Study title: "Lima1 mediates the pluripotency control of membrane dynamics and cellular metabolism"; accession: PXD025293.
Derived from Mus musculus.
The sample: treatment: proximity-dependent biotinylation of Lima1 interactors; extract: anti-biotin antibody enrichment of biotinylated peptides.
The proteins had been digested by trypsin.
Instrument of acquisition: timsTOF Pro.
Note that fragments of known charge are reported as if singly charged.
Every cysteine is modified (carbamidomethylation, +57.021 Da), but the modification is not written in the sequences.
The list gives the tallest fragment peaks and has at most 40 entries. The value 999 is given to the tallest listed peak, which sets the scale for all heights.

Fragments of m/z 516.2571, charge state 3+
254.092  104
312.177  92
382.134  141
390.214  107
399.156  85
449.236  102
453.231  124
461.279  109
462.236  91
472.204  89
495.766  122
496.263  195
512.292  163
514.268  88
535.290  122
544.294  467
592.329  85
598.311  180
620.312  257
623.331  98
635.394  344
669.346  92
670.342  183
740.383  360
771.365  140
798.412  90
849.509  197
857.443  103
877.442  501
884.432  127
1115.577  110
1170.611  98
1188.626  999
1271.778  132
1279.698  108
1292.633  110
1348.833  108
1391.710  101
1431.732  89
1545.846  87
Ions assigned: 390.21 -> y(3) +WGK, 598.31 -> y(5) +AH, 669.35 -> y(6) +A, 740.38 -> y(7) +A, 877.44 -> y(8) +H, 495.77 -> y(9)++ +L, 544.29 -> y(10)++ +P, 1188.63 -> y(11) +T, 1431.73 -> y(13) +GW, 1170.61 -> y(11)-H2O
Match: DGWTPLHAAAHWGK
Match confidence: 99%
PTMs: none
Chemical formula: C72H99N21O18
Calculated mass: 1545.7477 Da
Mass error: +1.1 ppm
Intensity explained: 44%
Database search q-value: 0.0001
Organism: Mus musculus
Specificity: one end was not made by the enzyme
Order not shown by the fragments: G2-W3, A10-H11, W12-K14